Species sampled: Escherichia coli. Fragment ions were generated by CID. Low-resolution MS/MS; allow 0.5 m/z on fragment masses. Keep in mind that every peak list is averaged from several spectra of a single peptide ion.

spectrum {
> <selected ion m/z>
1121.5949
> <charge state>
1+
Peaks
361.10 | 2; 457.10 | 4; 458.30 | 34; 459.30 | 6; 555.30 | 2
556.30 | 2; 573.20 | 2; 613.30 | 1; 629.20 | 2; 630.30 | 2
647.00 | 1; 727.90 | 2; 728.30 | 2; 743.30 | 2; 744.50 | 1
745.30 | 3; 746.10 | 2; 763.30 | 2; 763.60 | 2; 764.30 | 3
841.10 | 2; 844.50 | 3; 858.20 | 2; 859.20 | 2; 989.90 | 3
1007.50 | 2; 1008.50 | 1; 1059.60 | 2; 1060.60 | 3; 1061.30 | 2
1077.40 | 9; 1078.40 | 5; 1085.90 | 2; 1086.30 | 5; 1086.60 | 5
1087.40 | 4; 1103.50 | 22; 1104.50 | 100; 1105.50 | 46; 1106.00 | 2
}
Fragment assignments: 458.30 [y4] | 630.30 [y6 +GD] | 1007.50 [y9 +YTI] | 745.30 [b7-18] | 1103.50 [p-18] | 1104.50 [p-17] | 459.30 [y4 isotope] | 1008.50 [y9 isotope]
Peptide matches:
* NYTIGDVIAR (99%)
PTMs: none
Elemental formula: C49H80N14O16
Calculated monoisotopic mass: 1120.5877 Da
Backbone bonds with an ion: 3 of 9
Species: Escherichia coli
Residues the ladder does not order: Y2-I4, G5-D6, V7-R10